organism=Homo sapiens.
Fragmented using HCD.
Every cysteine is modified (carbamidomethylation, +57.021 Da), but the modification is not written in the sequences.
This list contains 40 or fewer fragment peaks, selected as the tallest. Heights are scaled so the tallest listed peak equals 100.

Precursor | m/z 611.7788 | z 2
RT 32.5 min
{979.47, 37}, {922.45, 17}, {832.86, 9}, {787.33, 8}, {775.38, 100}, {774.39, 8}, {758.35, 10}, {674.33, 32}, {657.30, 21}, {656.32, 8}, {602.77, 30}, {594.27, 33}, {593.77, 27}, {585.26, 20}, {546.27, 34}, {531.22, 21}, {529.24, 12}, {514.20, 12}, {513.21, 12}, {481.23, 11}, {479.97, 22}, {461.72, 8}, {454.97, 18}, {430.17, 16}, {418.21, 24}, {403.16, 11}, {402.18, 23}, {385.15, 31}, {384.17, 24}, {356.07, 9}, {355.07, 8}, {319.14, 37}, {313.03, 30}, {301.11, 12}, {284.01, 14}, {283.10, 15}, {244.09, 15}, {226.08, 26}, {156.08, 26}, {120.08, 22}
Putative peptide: ENGFTQQVYH, probability 0.99
Modifications: none
Chemical formula: C54H75N15O18
Calculated monoisotopic mass: 1221.5415 Da
Explained intensity: 63%
Bonds covered: 8 of 9
Taxon: Homo sapiens
Neutral mass: 1221.543 Da
Order not fixed by the main ion series: E1-N2
Peak assignments:
{979.47, 37} y8, {922.45, 17} y7, {832.86, 9} none, {787.33, 8} b7-H2O, {775.38, 100} y6, {774.39, 8} none, {758.35, 10} y6-NH3, {674.33, 32} y5, {657.30, 21} y5-NH3, {656.32, 8} none, {602.77, 30} prec-H2O++, {594.27, 33} none, {593.77, 27} none, {585.26, 20} none, {546.27, 34} y4, {531.22, 21} b5-H2O, {529.24, 12} y4-NH3, {514.20, 12} none, {513.21, 12} none, {481.23, 11} y8-H2O++, {479.97, 22} none, {461.72, 8} y7++, {454.97, 18} none, {430.17, 16} b4-H2O, {418.21, 24} y3, {403.16, 11} none, {402.18, 23} none, {385.15, 31} none, {384.17, 24} none, {356.07, 9} none, {355.07, 8} none, {319.14, 37} y2, {313.03, 30} none, {301.11, 12} b3, {284.01, 14} none, {283.10, 15} b3-H2O, {244.09, 15} b2, {226.08, 26} b2-H2O, {156.08, 26} y1, {120.08, 22} imm. F